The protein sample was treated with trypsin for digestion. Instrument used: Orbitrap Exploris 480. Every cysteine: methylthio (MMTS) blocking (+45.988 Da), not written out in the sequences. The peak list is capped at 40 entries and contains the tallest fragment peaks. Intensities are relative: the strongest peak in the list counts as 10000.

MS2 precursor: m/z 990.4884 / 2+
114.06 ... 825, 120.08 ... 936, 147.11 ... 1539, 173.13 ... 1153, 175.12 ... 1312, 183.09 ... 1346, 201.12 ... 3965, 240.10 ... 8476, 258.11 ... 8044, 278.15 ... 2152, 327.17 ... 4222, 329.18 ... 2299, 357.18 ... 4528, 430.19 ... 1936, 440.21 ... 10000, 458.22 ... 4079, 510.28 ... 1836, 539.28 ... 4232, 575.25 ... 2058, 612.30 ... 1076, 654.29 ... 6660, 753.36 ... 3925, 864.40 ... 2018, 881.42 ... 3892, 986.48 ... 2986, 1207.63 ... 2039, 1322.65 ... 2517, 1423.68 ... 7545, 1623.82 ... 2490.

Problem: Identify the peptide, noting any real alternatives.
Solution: [Acetyl]-ASGVTVTDNVIQVFNDMK, near certain, 99%

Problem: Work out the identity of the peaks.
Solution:
- b1, 114.06
- F immonium, 120.08
- b3-18, 240.10
- b3, 258.11
- y2, 278.15
- b4, 357.18
- VTDN internal, 430.19
- b5-18, 440.21
- b5, 458.22
- b6-18, 539.28
- y5, 654.29
- y6, 753.36
- y7-17, 864.40
- y7, 881.42
- b10, 986.48
- y10, 1207.63
- y11, 1322.65
- y12, 1423.68
- y14, 1623.82

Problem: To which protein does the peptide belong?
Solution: Atlastin-3 (EOD39_18645, A0A444V069, Acipenser ruthenus), residues 308 to 325 (shared; other genes: 1).